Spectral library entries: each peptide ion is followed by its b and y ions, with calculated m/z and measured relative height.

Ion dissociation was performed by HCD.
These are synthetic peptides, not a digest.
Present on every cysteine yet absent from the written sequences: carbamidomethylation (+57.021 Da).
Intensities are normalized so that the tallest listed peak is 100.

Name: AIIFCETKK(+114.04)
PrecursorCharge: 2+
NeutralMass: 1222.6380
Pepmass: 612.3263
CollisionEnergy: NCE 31
peak_mz: [185.1284,261.1557,298.2125,389.2507,463.7237,490.2984,619.3409,779.3716,926.4400,1039.5240]
abundance: [66,20,23,20,17,23,19,82,100,40]
ion: ["b(2)","y(1)","b(3)","y(2)","y(6)++","y(3)","y(4)","y(5)","y(6)","y(7)"]

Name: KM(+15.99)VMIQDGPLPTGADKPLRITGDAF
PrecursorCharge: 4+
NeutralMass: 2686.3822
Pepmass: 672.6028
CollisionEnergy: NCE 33
peak_mz: [166.0863,237.1234,276.1376,310.1689,374.1982,375.2061,431.7117,460.2224,495.2744,506.2466,508.7488,520.2790,559.3218,590.3246,609.3317,619.3306,680.8646,728.3704,731.3884,747.3892,779.4046,779.9149,836.4568,884.9832,892.4887,913.4940,919.4376,971.0074,989.5414,1117.6365,1232.6633]
abundance: [57,7,5,2,4,11,3,2,2,32,2,3,5,5,3,34,7,3,11,6,2,100,8,9,2,11,15,8,21,8,3]
ion: ["y(1)","y(2)","b(2)","b(5)++","b(6)++","b(3)","b(7)++","b(8)++","y(9)++","b(4)","b(9)++","y(15)+++","y(10)++","y(17)+++","y(18)+++","b(5)","y(13)++","b(14)++","y(14)++","b(6)","y(7)","y(15)++","y(16)++","y(17)++","y(8)","y(18)++","b(8)","y(19)++","y(9)","y(10)","y(11)"]

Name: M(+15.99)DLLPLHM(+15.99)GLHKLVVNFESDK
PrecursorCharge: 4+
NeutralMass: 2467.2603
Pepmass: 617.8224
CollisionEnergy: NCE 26
peak_mz: [147.1128,263.0696,349.1718,376.1537,489.2378,544.2985,589.8244,590.6383,625.2828,628.3330,660.6839,698.3786,699.3746,736.0733,739.3257,743.4066,774.4156,816.9243,838.3941,885.4538,937.4625,990.5222,1050.5466]
abundance: [9,27,5,32,9,9,9,9,9,5,100,50,23,18,14,9,18,14,14,5,14,14,9]
ion: ["y(1)","b(2)","y(3)","b(3)","b(4)","b(14)+++","y(10)++","y(15)+++","y(5)","y(16)+++","y(17)+++","y(18)+++","b(6)","y(19)+++","y(6)","y(13)++","y(20)+++","y(14)++","y(7)","y(15)++","y(8)","y(17)++","y(9)"]

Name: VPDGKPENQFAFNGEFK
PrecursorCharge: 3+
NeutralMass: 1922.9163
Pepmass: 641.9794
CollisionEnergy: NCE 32
peak_mz: [147.1128,197.1284,294.1812,312.1554,362.1872,369.1768,371.1819,419.2087,423.2238,480.2453,483.2380,497.2718,556.7722,592.2908,594.2882,601.2855,714.3331,723.3672,741.3566,751.3572,778.3806,806.8914,812.3937,837.4101,864.4048,912.9312,959.4622,965.4687,1087.5208,1201.5636,1330.6062,1427.6591]
abundance: [24,15,56,4,2,3,2,2,4,24,4,2,2,2,35,2,29,4,69,5,8,32,100,3,48,39,55,4,8,9,3,43]
ion: ["y(1)","b(2)","y(2)","b(3)","b(7)++","b(4)","y(6)++","b(8)++","y(3)","y(4)","b(9)++","b(5)","b(10)++","b(11)++","y(5)","y(10)++","y(12)++","b(7)","y(6)","b(14)++","y(13)++","y(14)++","y(7)","b(8)","y(15)++","y(16)++","y(8)","b(9)","y(9)","y(10)","y(11)","y(12)"]

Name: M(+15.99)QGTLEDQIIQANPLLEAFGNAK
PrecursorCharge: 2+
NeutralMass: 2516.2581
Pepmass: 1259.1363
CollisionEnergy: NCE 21
peak_mz: [389.2143,536.2827,607.3198,736.3624,791.3240,1032.4667,1059.5834,1145.5507,1173.6262,1244.6633,1273.6093,1344.6464,1372.7219,1458.6893,1485.8060]
abundance: [67,33,67,67,33,67,100,100,100,67,33,33,100,33,67]
ion: ["y(4)","y(5)","y(6)","y(7)","b(7)","b(9)","y(10)","b(10)","y(11)","y(12)","b(11)","b(12)","y(13)","b(13)","y(14)"]

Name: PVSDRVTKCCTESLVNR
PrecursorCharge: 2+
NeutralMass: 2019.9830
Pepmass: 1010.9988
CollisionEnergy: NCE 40
peak_mz: [175.1190,197.1284,284.1605,289.1619,388.2303,555.2885,588.3464,602.2841,755.4046,811.9087,818.4366,883.4996,978.4673,1138.4979,1266.5929,1367.6406,1466.7090]
abundance: [100,46,9,16,13,38,46,10,13,25,13,15,15,29,13,16,13]
ion: ["y(1)","b(2)","b(3)","y(2)","y(3)","b(5)","y(5)","b(10)++","b(7)","y(13)++","y(7)","b(8)","y(8)","y(9)","y(10)","y(11)","y(12)"]

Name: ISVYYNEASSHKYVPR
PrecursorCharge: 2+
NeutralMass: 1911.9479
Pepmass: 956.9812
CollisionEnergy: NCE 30
peak_mz: [175.1190,201.1234,272.1717,300.1918,371.2401,463.2551,487.2643,522.7829,534.3035,587.3042,626.3184,644.3256,662.3984,725.8573,740.3614,799.4573,807.3890,856.9232,869.4039,886.4894,900.4392,973.5214,1044.5585,1173.6011,1251.5641,1287.6440,1379.6591,1450.7074,1542.7223,1613.7706,1641.7908,1712.8391]
abundance: [19,21,94,26,43,15,2,2,55,4,4,30,34,57,4,28,100,47,6,34,55,66,70,40,4,83,13,53,9,21,17,2]
ion: ["y(1)","b(2)","y(2)","b(3)","y(3)","b(4)","y(8)++","y(9)++","y(4)","y(10)++","b(5)","y(11)++","y(5)","y(12)++","b(6)","y(6)","y(13)++","y(14)++","b(7)","y(7)","y(15)++","y(8)","y(9)","y(10)","b(11)","y(11)","b(12)","y(12)","b(13)","y(13)","b(14)","y(14)"]

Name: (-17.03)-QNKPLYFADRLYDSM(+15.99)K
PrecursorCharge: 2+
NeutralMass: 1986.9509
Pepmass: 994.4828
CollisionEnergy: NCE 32
peak_mz: [147.1128,226.0822,294.1482,354.1772,381.1802,451.2299,496.2072,564.3140,608.8091,659.2705,665.3511,712.8294,727.3774,746.8828,769.3714,772.3546,804.3963,817.8978,847.9123,874.4457,881.9453,921.4300,928.4557,945.4828,1043.4827,1060.5098,1114.5198,1216.6110,1261.5881,1329.6949,1424.6515,1492.7583,1537.7356,1607.7853,1634.7883,1694.8173]
abundance: [36,5,32,37,100,51,27,88,3,14,7,6,56,5,5,5,50,71,21,20,14,19,42,17,16,28,45,13,64,13,44,21,13,86,43,6]
ion: ["y(1)","b(2)","y(2)","b(3)","y(3)","b(4)","y(4)","b(5)","b(10)++","y(5)","b(11)++","y(11)++","b(6)","b(12)++","y(12)++","y(6)","b(13)++","y(13)++","b(14)++","b(7)","y(14)++","b(15)++","y(7)","b(8)","y(8)","b(9)","y(9)","b(10)","y(10)","b(11)","y(11)","b(12)","y(12)","b(13)","y(13)","b(14)"]

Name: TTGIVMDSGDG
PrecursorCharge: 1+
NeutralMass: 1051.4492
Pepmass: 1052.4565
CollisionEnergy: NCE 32
peak_mz: [191.0663,203.1026,248.0877,260.1241,335.1198,373.2082,450.1467,472.2766,581.1872,603.3171,680.2556,718.3440,805.3760,850.3611]
abundance: [11,22,7,70,26,100,20,39,29,7,15,5,3,2]
ion: ["y(2)","b(2)","y(3)","b(3)","y(4)","b(4)","y(5)","b(5)","y(6)","b(6)","y(7)","b(7)","b(8)","y(9)"]

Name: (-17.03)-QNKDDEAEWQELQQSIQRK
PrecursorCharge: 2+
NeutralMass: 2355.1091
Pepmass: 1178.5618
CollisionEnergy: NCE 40
peak_mz: [147.1128,226.0822,303.2139,354.1772,431.2725,469.2041,544.3566,584.2311,614.2493,631.3886,713.2737,759.4471,784.3108,887.5057,913.3534,1000.5898,1099.4327,1129.6324,1257.6909,1356.5338,1443.7703,1572.8129,1643.8500,1772.8926,1887.9196]
abundance: [5,14,25,24,31,100,19,95,3,50,20,53,13,58,9,62,5,85,67,4,77,40,27,8,6]
ion: ["y(1)","b(2)","y(2)","b(3)","y(3)","b(4)","y(4)","b(5)","b(10)++","y(5)","b(6)","y(6)","b(7)","y(7)","b(8)","y(8)","b(9)","y(9)","y(10)","b(11)","y(11)","y(12)","y(13)","y(14)","y(15)"]

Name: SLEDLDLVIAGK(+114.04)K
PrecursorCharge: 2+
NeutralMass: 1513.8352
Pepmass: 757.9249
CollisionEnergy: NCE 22
peak_mz: [147.1128,201.1234,330.1660,389.2507,445.1929,446.2722,517.3093,558.2770,593.3455,630.3933,657.8668,673.3039,714.4089,729.4617,786.3880,842.5458,885.4564,957.5728,998.5405,1069.5775,1070.6569,1126.5990,1185.6837,1314.7263,1368.7369]
abundance: [20,35,18,6,35,62,77,33,11,100,86,42,6,79,43,45,55,90,25,21,25,4,40,30,13]
ion: ["y(1)","b(2)","b(3)","y(2)","b(4)","y(3)","y(4)","b(5)","y(10)++","y(5)","y(11)++","b(6)","y(12)++","y(6)","b(7)","y(7)","b(8)","y(8)","b(9)","b(10)","y(9)","b(11)","y(10)","y(11)","b(12)"]

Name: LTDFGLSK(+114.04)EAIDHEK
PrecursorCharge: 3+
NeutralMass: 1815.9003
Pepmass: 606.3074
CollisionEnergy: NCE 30
peak_mz: [147.1128,215.1390,276.1554,330.1660,413.2143,528.2413,534.2559,542.2751,585.7911,641.3253,642.3331,670.8439,712.3624,744.3781,801.8915,841.4050,852.4154,1083.5430,1170.5750]
abundance: [20,43,10,17,25,27,10,7,29,23,20,53,28,58,100,32,85,15,36]
ion: ["y(1)","b(2)","y(2)","b(3)","y(3)","y(4)","b(5)","y(8)++","y(9)++","y(5)","y(10)++","y(11)++","y(6)","y(12)++","y(13)++","y(7)","y(14)++","y(8)","y(9)"]

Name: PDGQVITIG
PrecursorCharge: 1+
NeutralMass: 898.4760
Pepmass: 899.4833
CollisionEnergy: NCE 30
peak_mz: [189.1234,213.0870,270.1085,398.1670,497.2354,610.3195,711.3672,824.4512]
abundance: [2,10,16,100,97,44,23,6]
ion: ["y(2)","b(2)","b(3)","b(4)","b(5)","b(6)","b(7)","b(8)"]